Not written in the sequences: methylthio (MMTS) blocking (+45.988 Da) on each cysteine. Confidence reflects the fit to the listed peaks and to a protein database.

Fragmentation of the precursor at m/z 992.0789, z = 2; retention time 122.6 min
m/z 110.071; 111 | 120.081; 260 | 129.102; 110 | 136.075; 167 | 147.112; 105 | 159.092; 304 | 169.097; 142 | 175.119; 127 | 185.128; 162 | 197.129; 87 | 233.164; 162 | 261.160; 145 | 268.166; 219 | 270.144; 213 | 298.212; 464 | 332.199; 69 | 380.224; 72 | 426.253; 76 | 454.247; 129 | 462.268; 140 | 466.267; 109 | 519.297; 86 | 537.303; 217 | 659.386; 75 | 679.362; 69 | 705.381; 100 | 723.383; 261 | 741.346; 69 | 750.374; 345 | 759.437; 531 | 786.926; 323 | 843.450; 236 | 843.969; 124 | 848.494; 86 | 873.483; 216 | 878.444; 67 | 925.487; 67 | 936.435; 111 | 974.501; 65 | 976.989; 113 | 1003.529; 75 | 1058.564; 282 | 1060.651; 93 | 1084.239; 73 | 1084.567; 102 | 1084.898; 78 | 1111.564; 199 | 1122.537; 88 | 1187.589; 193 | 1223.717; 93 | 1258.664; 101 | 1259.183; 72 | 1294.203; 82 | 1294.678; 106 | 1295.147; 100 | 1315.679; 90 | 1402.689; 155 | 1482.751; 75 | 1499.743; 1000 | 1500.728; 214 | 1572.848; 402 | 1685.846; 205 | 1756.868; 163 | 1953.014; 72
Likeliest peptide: ALLLPDHYLVTVMLSGIK
Estimated confidence: 0.90
Theoretical neutral mass: 1982.1275 Da; Error: +8.0 ppm; Intensity explained: 21%; Cleavages seen: 7 of 17; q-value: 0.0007; Residues the ladder does not order: A1-L2, P5-H7, L9-V10, T11-I17
Interpreted peaks:
m/z 110.071; 111 [imm(H)] | 120.081; 260 [?] | 129.102; 110 [y1-H2O+] | 136.075; 167 [imm(Y)] | 147.112; 105 [y1+] | 159.092; 304 [?] | 169.097; 142 [?] | 175.119; 127 [?] | 185.128; 162 [b2+] | 197.129; 87 [?] | 233.164; 162 [?] | 261.160; 145 [?] | 268.166; 219 [?] | 270.144; 213 [?] | 298.212; 464 [b3+] | 332.199; 69 [?] | 380.224; 72 [?] | 426.253; 76 [?] | 454.247; 129 [?] | 462.268; 140 [?] | 466.267; 109 [?] | 519.297; 86 [?] | 537.303; 217 [?] | 659.386; 75 [b12-H2O++] | 679.362; 69 [?] | 705.381; 100 [?] | 723.383; 261 [?] | 741.346; 69 [?] | 750.374; 345 [?] | 759.437; 531 [?] | 786.926; 323 [y14++] | 843.450; 236 [?] | 843.969; 124 [?] | 848.494; 86 [y8+] | 873.483; 216 [?] | 878.444; 67 [?] | 925.487; 67 [?] | 936.435; 111 [?] | 974.501; 65 [?] | 976.989; 113 [?] | 1003.529; 75 [?] | 1058.564; 282 [?] | 1060.651; 93 [y10+] | 1084.239; 73 [?] | 1084.567; 102 [?] | 1084.898; 78 [?] | 1111.564; 199 [?] | 1122.537; 88 [?] | 1187.589; 193 [?] | 1223.717; 93 [y11+] | 1258.664; 101 [?] | 1259.183; 72 [?] | 1294.203; 82 [?] | 1294.678; 106 [?] | 1295.147; 100 [?] | 1315.679; 90 [?] | 1402.689; 155 [?] | 1482.751; 75 [?] | 1499.743; 1000 [?] | 1500.728; 214 [?] | 1572.848; 402 [y14+] | 1685.846; 205 [?] | 1756.868; 163 [?] | 1953.014; 72 [?]

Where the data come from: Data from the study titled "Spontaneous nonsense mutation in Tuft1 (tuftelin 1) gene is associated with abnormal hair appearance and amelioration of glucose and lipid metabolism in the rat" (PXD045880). In terms of species, the sample is from Rattus norvegicus. Conditions of this sample: strain: BXH6 recombinant inbred; material: liver; genotype: wild type. Digestion of the proteins employed trypsin. For these measurements the instrument was Orbitrap Exploris 480 and fragmentation was done by HCD.